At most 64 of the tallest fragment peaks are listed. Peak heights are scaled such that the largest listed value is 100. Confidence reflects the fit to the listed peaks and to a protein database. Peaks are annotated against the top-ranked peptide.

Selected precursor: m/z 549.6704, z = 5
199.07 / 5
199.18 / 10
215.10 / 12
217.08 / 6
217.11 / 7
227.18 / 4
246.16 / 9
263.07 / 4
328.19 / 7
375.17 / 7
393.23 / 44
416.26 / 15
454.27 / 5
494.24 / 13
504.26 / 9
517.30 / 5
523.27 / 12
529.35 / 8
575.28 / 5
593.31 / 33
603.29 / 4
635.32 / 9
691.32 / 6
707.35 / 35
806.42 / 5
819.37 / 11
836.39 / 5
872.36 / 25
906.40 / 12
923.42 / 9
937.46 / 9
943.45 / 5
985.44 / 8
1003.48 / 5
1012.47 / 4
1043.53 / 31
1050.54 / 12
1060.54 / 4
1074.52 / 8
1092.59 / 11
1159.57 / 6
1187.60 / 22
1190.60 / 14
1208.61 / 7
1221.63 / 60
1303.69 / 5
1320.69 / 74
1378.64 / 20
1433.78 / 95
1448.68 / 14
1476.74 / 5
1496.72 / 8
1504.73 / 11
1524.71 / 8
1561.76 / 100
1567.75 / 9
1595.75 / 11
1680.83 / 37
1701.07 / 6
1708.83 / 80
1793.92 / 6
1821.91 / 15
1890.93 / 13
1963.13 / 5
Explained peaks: y_2 = 246.16 | y_3 = 393.23 | y_5 = 593.31 | y_6 = 707.35 | y_7 = 836.39 | y_8 = 923.42 | b_8 = 806.42 | b_9 = 937.46 | b_10 = 1050.54 | b_11 = 1187.60 | b_14 = 1504.73 | b_15 = 1561.76 | b_16 = 1708.83 | b_17 = 1821.91 | y_4-H2O = 504.26 | y_7-NH3 = 819.37 | y_8-NH3 = 906.40 | b_18-H2O = 1890.93 | a_14 = 1476.74 | a_16 = 1680.83 | a_17 = 1793.92 | SE-H2O internal = 199.07 | SE internal = 217.08 | PGYG internal = 375.17 | PGYGFL internal = 635.32
Sequence: IAVEHGAQMIHPGYGFLSENAEFAR (confident, 99%)
Mods: none | Precursor mass error: -0.7 ppm | Matched intensity: 48% | Source protein: Pyruvate carboxylase (SMACR_05967, A0A8S8ZUM7) | Position in protein: 92-116 | Taxon: Sordaria macrospora | Precursor neutral mass: 2743.316 Da

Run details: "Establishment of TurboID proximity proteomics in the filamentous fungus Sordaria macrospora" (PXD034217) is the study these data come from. The sample was taken from Sordaria macrospora. The study establishes TurboID-based proximity labeling (BioID) in the filamentous fungus Sordaria macrospora, using the STRIPAK complex interactor SCI1 as bait. Four biological replicates of a deletion strain complemented with SCI1-TurboID and four of a control strain expressing free TurboID were biotin-boosted, and biotinylated proteins were affinity-enriched and quantified label-free. Experimental condition: material: mycelium; medium: Sordaria Westergaard's medium with 50 nM biotin and 40 mg/L arginine; time: 4 days growth; treatment: biotin boost 10 µM, 30 min; extract: biotin affinity purification (Strep-Tactin). The protease used was trypsin. Data acquired on Q Exactive HF. Multiply charged fragments may be listed at their singly charged m/z, since the data were charge-deconvoluted.